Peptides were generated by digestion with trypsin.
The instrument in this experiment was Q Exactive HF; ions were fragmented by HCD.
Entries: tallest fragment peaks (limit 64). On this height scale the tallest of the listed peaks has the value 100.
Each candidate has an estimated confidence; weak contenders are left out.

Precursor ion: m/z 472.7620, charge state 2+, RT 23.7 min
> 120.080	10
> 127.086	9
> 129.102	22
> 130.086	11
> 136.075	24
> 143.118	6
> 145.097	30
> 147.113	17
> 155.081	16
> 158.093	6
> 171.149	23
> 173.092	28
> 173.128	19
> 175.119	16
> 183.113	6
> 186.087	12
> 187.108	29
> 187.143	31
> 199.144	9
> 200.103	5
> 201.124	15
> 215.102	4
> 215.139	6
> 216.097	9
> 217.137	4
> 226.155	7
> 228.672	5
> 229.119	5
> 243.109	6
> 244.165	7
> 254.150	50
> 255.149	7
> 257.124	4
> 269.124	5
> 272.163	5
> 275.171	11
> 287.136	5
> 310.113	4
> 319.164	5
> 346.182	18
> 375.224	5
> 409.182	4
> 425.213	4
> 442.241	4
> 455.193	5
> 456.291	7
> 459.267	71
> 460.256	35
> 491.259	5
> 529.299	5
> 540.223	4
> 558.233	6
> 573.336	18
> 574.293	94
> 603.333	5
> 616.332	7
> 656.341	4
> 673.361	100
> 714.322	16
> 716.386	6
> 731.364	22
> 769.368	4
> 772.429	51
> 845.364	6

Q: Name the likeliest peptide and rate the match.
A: {"ATVVDLGNR": "very strong"}

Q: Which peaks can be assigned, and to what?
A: a2 at 145.097, b2-H2O at 155.081, y1-NH3 at 158.093, internal VV-CO at 171.149, b2 at 173.092, internal TV-CO at 173.128, y1 at 175.119, internal TV-H2O at 183.113, internal VD-CO at 187.108, internal VV at 199.144, internal TV at 201.124, internal VD at 215.102, internal DL at 229.119, a3 at 244.165, b3-H2O at 254.150, b3 at 272.163, y3 at 346.182, y4-NH3 at 442.241, y4 at 459.267, y5 at 574.293, y6-NH3 at 656.341, y6 at 673.361, y7 at 772.429

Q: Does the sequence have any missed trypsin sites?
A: No missed sites.

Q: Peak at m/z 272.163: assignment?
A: Peak m/z 272.163 -> b3: the first 3 residues (ATV), charge 1+.

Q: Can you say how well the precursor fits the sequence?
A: Calculated m/z 472.7616 implies an error of +0.8 ppm.